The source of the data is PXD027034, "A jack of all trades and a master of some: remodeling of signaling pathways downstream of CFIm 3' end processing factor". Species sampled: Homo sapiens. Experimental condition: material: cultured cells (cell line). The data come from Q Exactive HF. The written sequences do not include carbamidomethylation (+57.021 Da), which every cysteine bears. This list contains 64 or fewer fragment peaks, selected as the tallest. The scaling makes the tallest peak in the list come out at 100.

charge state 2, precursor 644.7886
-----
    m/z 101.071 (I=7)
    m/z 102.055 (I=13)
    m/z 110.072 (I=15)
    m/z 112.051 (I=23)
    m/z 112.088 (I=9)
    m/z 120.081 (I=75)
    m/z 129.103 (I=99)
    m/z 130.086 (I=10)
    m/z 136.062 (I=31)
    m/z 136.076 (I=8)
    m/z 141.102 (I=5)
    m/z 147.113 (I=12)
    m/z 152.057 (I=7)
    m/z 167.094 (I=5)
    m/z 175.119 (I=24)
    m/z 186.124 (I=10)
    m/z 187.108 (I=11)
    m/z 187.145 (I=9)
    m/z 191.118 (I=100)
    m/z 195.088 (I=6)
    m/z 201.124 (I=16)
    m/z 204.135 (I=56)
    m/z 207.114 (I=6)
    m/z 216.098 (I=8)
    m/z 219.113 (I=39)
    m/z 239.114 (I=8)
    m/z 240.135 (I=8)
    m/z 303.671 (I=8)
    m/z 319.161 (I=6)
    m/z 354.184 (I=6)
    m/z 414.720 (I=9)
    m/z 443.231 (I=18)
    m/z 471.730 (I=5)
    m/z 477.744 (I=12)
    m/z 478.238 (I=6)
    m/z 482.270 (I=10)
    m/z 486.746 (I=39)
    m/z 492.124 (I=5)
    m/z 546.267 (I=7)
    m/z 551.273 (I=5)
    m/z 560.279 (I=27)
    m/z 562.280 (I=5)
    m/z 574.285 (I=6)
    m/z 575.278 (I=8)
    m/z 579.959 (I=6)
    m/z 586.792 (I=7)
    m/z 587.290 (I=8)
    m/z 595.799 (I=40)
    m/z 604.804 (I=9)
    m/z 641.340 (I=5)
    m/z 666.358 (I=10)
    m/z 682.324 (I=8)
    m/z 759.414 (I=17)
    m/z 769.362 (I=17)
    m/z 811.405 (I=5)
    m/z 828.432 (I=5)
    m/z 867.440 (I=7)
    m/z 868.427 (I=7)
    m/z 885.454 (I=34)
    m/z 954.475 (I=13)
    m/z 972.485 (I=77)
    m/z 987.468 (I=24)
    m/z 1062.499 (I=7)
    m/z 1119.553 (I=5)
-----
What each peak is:
147.11,y1 +K
204.14,y2 +G
319.16,y3 +D
759.41,y7
219.11,b2 +AF
129.10,y1-H2O
130.09,y1-NH3
186.12,y2-H2O
187.11,y2-NH3
828.43,y8-H3PO4
414.72,y8-H3PO4++
885.45,y9-H3PO4
443.23,y9-H3PO4++
972.49,y10-H3PO4
486.75,y10-H3PO4++
1119.55,y11-H3PO4
560.28,y11-H3PO4++
987.47,b10-H3PO4
191.12,a2
595.80,p-H3PO4++
112.09,imm. R-NH3
120.08,imm. F
Peptide call: AFSGS[Phospho]GNRLDGK - confident
Calculated monoisotopic mass: 1287.5609 Da | Precursor error: +1.4 ppm | Intensity explained: 65% | Order taken from the database: A1-F2, S3-S5, G6-L9